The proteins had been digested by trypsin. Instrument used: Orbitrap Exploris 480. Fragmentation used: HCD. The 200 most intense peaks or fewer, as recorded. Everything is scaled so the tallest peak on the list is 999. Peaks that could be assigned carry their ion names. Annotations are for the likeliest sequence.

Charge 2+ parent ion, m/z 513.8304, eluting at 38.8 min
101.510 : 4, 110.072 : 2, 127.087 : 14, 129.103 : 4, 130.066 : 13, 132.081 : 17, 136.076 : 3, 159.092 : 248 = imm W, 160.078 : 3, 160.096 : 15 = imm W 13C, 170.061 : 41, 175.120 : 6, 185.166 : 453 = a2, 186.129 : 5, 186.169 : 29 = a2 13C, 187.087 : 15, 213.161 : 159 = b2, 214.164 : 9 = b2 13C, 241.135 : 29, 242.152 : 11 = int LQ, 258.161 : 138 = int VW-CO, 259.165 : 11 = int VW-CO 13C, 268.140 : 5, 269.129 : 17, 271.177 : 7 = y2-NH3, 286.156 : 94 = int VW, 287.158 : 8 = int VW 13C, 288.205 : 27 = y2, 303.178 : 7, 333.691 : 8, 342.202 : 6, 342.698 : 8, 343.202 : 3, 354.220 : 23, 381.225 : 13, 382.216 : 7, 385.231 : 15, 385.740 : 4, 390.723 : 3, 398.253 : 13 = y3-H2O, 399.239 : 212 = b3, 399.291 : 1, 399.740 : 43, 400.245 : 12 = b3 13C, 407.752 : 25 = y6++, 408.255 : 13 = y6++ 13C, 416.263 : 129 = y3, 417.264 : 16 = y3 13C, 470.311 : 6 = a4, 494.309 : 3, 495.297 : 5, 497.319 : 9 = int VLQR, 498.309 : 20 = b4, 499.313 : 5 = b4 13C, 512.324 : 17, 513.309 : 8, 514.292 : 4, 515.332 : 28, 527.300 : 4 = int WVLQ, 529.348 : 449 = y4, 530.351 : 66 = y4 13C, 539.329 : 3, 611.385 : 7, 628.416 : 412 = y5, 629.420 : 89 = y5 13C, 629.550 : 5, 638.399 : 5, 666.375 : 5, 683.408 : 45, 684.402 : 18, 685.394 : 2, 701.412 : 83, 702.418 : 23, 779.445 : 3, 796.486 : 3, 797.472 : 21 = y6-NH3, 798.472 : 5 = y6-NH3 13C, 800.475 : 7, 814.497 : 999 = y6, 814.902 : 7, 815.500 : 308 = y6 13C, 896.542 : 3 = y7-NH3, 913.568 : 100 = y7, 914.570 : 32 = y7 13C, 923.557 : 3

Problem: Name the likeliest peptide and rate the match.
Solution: IVWVLQRI
Confidence: secure

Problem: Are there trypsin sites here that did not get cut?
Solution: 1 left uncut: after R7.

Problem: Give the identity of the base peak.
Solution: At m/z 814.497 the ion is y6, which denotes the last 6 residues (WVLQRI), charge 1+.

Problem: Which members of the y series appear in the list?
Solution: y2, y3, y4, y5, y6 and y7.

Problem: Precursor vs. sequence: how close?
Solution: Since the calculated m/z is 513.8266, the error works out to +7.5 ppm.